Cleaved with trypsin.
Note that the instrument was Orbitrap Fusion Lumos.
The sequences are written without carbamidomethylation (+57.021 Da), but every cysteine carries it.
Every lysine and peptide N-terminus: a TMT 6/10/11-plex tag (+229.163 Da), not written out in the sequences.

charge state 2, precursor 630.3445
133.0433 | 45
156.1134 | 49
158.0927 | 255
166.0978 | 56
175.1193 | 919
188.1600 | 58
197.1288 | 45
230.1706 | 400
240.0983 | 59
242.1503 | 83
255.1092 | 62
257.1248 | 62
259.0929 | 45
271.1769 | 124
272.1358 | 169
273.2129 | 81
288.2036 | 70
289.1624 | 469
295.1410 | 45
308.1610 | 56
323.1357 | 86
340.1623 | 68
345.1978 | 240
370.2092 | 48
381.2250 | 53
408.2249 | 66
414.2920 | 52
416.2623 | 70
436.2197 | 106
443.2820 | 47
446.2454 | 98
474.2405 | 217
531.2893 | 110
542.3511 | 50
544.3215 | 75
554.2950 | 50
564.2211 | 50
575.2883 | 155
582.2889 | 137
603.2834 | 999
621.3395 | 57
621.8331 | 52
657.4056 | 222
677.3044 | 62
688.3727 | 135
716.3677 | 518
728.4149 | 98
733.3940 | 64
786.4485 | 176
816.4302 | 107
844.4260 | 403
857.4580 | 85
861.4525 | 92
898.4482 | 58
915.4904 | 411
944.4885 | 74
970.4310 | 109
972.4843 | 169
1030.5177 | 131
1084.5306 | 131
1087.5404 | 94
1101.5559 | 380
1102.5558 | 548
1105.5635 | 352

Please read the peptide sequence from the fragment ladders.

At charge 2+, a precursor m/z of 630.3445 gives a neutral mass of 1258.674 Da.

y series from the C-terminal end, starting value H2O + H+ (19.018):
y1 175.1193: +156.1015 = R
y2 288.2036: +113.0843 = L/I
y3 416.2623: +128.0587 = Q
y4 544.3215: +128.0592 = Q
y5 657.4056: +113.0841 = L/I
y6 786.4485: +129.0429 = E
y7 915.4904: +129.0419 = E
From the final y ion to the full peptide (MH+): 344.19 = D with the terminal +229.16

b ions, from the N-terminus, starting at a proton (1.007):
b1 345.1978: +344.1905 = D with the terminal +229.16
b2 474.2405: +129.0427 = E
b3 603.2834: +129.0429 = E
b4 716.3677: +113.0843 = L/I
b5 844.4260: +128.0583 = Q
b6 972.4843: +128.0583 = Q
Interval from the last b ion to the full peptide (MH+ less H2O): 269.19 = a gap, perhaps L/I + R

The matched peptide reads DEEIQQLR and has a calculated mass of 1258.672 Da. Caveat: nothing in these steps tells L from I.

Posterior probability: 0.99
Ions assigned: 158.0927: y1-NH3, 175.1193: y1, 230.1706: tag ion, 242.1503: internal-IQ, 257.1248: internal-QQ, 259.0929: internal-EE, 271.1769: y2-NH3, 288.2036: y2, 345.1978: b1, 370.2092: internal-IQQ, 416.2623: y3, 446.2454: a2, 474.2405: b2, 544.3215: y4, 575.2883: a3, 603.2834: b3, 621.3395: parent-H2O++, 621.8331: parent-NH3++, 657.4056: y5, 688.3727: a4, 716.3677: b4, 786.4485: y6, 816.4302: a5, 844.4260: b5, 915.4904: y7, 944.4885: a6, 972.4843: b6
Another precursor seems to contribute: VNVADEVQR, 2+, precursor 629.85. Ions: 443.2820: b2, 531.2893: y4, 542.3511: b3, 728.4149: b5, 857.4580: b6